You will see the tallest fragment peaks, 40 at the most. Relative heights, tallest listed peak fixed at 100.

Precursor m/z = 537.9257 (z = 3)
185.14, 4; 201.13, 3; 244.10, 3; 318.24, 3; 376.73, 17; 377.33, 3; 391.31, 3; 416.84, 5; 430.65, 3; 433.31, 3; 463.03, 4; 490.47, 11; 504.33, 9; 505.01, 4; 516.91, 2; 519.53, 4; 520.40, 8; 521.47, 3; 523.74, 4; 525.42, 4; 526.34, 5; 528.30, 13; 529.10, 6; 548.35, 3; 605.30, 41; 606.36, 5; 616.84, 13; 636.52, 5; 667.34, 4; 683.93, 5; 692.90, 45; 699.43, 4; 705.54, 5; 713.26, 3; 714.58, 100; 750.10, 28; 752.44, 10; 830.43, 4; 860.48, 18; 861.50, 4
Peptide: IAGVKEDFFGDN(+0.98)GGGK 0.98
Modified residues: deamidation on N12; Molecular formula: C71H106N18O25; Mass error: -1.5 ppm; From protein: Porin family protein (DW011_22290, A0A173TQS5); Taxon: Bacteroides thetaiotaomicron; Observed mass: 1610.755 Da
Fragment ions:
* 318.24 = y4
* 433.31 = y5
* 548.35 = y6
* 605.30 = y7
* 752.44 = y8
* 376.73 = y8²⁺
* 636.52 = y12²⁺
* 714.58 = y14²⁺
* 750.10 = y15²⁺
* 185.14 = b2
* 860.48 = b8
* 504.33 = b9²⁺
* 606.36 = y7 13C
* 861.50 = b8 13C

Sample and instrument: The biological source of the sample is Bacteroides thetaiotaomicron. Bacteroides thetaiotaomicron strain 3731 was grown on seaweed-derived carrageenan or galactose as the sole carbon source, in triplicate. Soluble, secreted and membrane proteomes were enriched and analysed by LC-MS/MS to find proteins used in seaweed polysaccharide degradation. Experimental condition: strain: 3731. Proteolysis was carried out with trypsin. These are CID spectra acquired on LTQ Orbitrap Classic. Low-resolution MS/MS; allow 0.5 m/z on fragment masses.